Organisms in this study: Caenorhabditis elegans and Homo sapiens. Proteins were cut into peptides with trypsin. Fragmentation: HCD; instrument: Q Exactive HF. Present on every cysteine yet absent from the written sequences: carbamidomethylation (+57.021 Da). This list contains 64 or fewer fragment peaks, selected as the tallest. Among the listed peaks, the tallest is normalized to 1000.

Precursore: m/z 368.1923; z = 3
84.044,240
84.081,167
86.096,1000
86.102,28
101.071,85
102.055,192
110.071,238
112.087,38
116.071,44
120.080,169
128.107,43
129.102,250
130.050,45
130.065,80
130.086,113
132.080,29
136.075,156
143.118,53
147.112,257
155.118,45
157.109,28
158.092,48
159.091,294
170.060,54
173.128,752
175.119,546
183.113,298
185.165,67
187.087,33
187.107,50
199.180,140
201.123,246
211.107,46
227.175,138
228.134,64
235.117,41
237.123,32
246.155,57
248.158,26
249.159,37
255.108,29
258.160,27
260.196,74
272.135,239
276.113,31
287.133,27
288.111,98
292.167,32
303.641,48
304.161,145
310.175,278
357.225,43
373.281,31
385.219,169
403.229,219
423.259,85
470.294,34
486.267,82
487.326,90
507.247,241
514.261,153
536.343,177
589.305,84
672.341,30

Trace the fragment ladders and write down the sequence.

A precursor at m/z 368.1923 with charge 3+ means a neutral mass of 1101.555 Da.

y series, read from the C-terminus, starting from water plus a proton (19.018):
y1 175.119: +156.101 = R
y2 304.161: +129.042 = E
y3 403.229: +99.068 = V
y4 589.305: +186.076 = W
Step from the last y ion to MH+: 513.26 = a stretch of undetermined residues

Start at 1.007 (a proton) and follow the b series from the N-terminus:
b2 272.135: +271.128 = maybe D + R; order not shown
b3 385.219: +113.084 = L/I
b4 514.261: +129.042 = E

Partial sequence: {271.128}LEWVER. Each L may be isoleucine.

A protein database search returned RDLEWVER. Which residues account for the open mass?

RD weighs 271.128, for the gap of 271.128.
Whole peptide: calculated 1101.557 Da, measured 1101.555.

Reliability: confident, 99%
Assigned peaks:
84.044,imm E-H2O
86.096,imm L/I
102.055,imm E
112.087,imm R-NH3
157.109,y1-H2O
158.092,y1-NH3
159.091,imm W
175.119,y1
255.108,b2-NH3
272.135,b2
287.133,y2-NH3
304.161,y2
357.225,a3
385.219,b3
403.229,y3
486.267,a4
514.261,b4
589.305,y4